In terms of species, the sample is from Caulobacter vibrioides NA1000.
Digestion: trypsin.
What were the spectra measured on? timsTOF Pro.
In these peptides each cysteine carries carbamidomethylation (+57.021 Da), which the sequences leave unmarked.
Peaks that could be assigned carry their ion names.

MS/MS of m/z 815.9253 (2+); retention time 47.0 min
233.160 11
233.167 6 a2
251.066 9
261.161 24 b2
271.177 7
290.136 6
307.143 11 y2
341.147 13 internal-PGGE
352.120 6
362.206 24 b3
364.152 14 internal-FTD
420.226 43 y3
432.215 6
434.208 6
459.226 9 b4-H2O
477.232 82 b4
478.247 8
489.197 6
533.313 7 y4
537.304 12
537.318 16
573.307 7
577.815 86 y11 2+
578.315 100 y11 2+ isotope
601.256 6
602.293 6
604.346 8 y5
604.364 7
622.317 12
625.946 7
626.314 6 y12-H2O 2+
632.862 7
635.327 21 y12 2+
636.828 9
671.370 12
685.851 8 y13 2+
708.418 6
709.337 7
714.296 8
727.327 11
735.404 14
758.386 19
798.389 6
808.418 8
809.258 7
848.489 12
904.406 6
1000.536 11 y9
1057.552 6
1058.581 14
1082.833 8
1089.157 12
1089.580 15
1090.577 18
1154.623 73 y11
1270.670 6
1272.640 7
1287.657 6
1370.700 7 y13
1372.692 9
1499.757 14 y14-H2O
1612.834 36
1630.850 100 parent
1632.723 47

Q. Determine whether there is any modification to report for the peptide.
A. No, none to report.

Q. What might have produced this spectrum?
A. IFTDPGGEPLAILCK [confident]

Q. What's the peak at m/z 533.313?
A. At m/z 533.313 the ion is y4, which denotes the last 4 residues (ILCK), charge 1+.

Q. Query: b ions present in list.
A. b2, b3 and b4.

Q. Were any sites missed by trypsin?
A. The peptide contains none.

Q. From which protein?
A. DUF2336 domain-containing protein (CCNA_00997, A0A0H3C584), residues 296 to 310.